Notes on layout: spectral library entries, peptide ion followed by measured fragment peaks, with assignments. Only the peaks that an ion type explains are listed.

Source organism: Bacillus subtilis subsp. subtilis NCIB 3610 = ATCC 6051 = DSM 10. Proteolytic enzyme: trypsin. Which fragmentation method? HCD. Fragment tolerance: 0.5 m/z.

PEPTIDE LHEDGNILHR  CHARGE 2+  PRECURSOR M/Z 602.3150
223.10 25 a2
251.13 90 b2
312.15 10 y2
362.16 4 b3-H2O
380.15 22 b3
381.23 3 b3 iso1
425.18 9 y3
426.19 3 y3 iso1
495.10 5 b4
538.36 6 y4
545.89 100 y9^2
593.26 12 precursor-H2O^2
666.18 4 b6
709.47 41 y6
779.24 6 b7
807.36 3 y7-NH3
824.33 40 y7
825.45 12 y7 iso1
892.32 3 b8
936.38 9 y8-NH3
953.41 96 y8
954.50 38 y8 iso1
Conf.: high

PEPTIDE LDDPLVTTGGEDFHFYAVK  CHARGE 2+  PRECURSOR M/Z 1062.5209
201.08 7 a2
246.23 16 y2
344.14 56 b3
423.19 33 b4-H2O
441.14 100 b4
442.09 18 b4 iso1
480.26 30 y4
481.17 7 y4 iso1
526.23 52 a5
536.23 11 b5-H2O
554.24 96 b5
555.28 11 b5 iso1
627.27 35 y5
653.24 89 b6
654.25 13 b6 iso1
685.79 8 y12^2
736.37 19 b7-H2O
754.19 18 b7
755.15 10 b7 iso1
891.08 62 y16^2
911.33 40 y7
948.39 7 y17^2
1155.47 32 y9
1156.50 12 y9 iso1
Conf.: high

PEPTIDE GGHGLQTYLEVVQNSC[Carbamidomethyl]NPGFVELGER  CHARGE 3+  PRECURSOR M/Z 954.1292
252.04 15 b3
361.17 27 y3
422.20 13 b5
474.12 37 y4
528.83 31 b10^2
550.28 11 b6
603.14 31 y5
651.31 14 b7
702.32 34 y6
792.24 10 b15^2
814.21 26 b8
815.20 11 b8 iso1
849.32 17 y7
906.37 13 y8
927.65 41 b9
1003.47 100 y9
1004.49 48 y9 iso1
1056.36 51 b10
1057.44 19 b10 iso1
1117.52 24 y10
1118.52 12 y10 iso1
1155.52 28 b11
1156.51 19 b11 iso1
Conf.: high

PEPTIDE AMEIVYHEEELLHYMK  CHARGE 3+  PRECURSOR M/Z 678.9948
203.15 44 b2
260.15 6 y2-H2O
261.10 20 y2-NH3
278.19 23 y2
332.12 38 b3
441.18 36 y3
442.16 12 y3 iso1
445.19 12 b4
578.24 34 y4
579.31 12 y4 iso1
665.09 72 y10^2
691.31 13 y5
692.28 7 y5 iso1
746.73 56 y11^2
796.33 55 y12^2
804.43 6 y6
844.43 13 b7
917.45 100 y14^2
933.45 9 y7
1191.57 22 y9
Conf.: high